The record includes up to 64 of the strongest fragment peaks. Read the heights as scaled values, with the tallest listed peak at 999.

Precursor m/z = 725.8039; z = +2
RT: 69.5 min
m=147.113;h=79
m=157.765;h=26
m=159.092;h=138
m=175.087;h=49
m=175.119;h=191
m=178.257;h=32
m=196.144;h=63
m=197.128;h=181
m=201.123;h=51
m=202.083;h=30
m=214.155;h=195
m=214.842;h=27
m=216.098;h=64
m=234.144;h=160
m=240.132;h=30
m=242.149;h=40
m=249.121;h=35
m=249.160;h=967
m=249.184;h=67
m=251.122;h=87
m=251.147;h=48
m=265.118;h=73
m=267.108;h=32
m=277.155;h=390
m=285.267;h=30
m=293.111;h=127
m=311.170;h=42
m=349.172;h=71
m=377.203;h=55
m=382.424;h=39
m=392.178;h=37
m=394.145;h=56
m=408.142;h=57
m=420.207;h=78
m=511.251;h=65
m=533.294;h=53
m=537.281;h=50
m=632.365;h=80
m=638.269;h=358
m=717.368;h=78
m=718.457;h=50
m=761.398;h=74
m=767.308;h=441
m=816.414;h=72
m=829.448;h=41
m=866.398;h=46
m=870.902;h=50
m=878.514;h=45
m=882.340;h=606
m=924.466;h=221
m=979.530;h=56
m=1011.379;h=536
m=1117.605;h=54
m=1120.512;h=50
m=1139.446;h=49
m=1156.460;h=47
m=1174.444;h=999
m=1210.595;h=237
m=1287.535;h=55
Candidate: YLYEDEGCW[+15.9949]TR
Estimated confidence: 70%
Annotation:
mz,ion
1174.44,y9+
249.16,a2+
882.34,y7+
1011.38,y8+
767.31,y6+
277.16,b2+
638.27,y5+
175.12,y1+
159.09,immonium W
293.11,YE internal
265.12,YE-CO internal
408.14,YED internal
1287.54,y10+

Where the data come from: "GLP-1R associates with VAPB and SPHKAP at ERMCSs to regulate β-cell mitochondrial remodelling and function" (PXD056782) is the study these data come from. In terms of species, the sample is from Rattus norvegicus. Cleavage enzyme: trypsin. The instrument was Q Exactive, and the fragmentation method was HCD.